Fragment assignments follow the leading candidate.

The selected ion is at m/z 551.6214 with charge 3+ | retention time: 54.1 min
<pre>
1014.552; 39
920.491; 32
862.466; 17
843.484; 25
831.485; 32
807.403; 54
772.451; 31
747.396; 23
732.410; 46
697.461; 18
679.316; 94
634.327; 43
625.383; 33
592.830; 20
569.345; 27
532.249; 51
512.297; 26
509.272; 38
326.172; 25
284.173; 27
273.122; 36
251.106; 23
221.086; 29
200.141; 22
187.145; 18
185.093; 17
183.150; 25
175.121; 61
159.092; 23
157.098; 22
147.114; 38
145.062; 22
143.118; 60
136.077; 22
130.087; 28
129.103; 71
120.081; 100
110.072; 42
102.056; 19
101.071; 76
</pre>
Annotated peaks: Q immonium 101.07, E immonium 102.06, F immonium 120.08, y1+ 175.12, b2+ 200.14, y2-NH3+ 273.12, y4+ 532.25, b6+ 634.33, y5+ 679.32, b7+ 747.40
Proposed peptide: KAFESALNIFNQDR
Confidence: 0.90
PTMs: none; Calculated mass: 1651.8318 Da; Share of listed intensity explained: 36%; Bonds covered: 6 of 13; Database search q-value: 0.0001; Protein: DNA-directed RNA polymerase, mitochondrial (RPO41, P13433); Protein's organism: Saccharomyces cerevisiae; Measured neutral mass: 1651.842 Da; Residues whose order the peaks leave open: K1-A2, F3-A6, N8-I9, N11-D13

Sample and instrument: Species of origin: Saccharomyces cerevisiae. Conditions of this sample: material: mitochondria; genotype: fmp40 deletion; method: Orbitrap Exploris 480, DDA positive mode. The sample was digested using trypsin. Fragmentation | HCD.